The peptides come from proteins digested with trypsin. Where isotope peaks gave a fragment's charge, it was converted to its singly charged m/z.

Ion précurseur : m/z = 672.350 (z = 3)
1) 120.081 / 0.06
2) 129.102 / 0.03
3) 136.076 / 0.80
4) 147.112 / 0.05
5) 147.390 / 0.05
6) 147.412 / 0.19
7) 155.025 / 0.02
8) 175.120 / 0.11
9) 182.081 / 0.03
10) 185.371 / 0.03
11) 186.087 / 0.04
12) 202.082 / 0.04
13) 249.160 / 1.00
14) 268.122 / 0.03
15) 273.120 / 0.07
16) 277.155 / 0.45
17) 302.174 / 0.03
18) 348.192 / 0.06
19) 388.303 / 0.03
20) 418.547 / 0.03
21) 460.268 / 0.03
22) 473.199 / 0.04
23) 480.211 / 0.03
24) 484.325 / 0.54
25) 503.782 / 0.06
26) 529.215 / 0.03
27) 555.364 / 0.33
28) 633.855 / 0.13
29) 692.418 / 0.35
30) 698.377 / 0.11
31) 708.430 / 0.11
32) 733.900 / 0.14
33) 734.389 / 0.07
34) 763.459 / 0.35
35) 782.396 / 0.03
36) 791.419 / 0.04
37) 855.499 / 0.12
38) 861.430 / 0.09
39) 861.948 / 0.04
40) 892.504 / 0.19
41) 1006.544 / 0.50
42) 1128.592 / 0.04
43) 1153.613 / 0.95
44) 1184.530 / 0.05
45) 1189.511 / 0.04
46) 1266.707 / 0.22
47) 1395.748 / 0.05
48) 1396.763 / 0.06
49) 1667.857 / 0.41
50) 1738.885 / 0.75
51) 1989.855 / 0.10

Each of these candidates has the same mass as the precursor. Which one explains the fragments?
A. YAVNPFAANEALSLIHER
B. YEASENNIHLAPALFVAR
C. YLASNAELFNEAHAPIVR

(C)

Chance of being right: 99%
Ion assignments:
175.12 → y1
484.33 → y4
555.36 → y5
692.42 → y6
763.46 → y7
892.50 → y8
1006.54 → y9
503.78 → y9++
1153.61 → y10
1266.71 → y11
633.86 → y11++
1395.75 → y12
698.38 → y12++
733.90 → y13++
1667.86 → y15
1738.89 → y16
277.16 → b2
348.19 → b3
782.40 → y14-NH3++
861.43 → y16-NH3++
249.16 → a2
186.09 → int NA
202.08 → int SN
273.12 → int ASN
120.08 → Imm-F
136.08 → Imm-Y
1396.76 → y12 iso1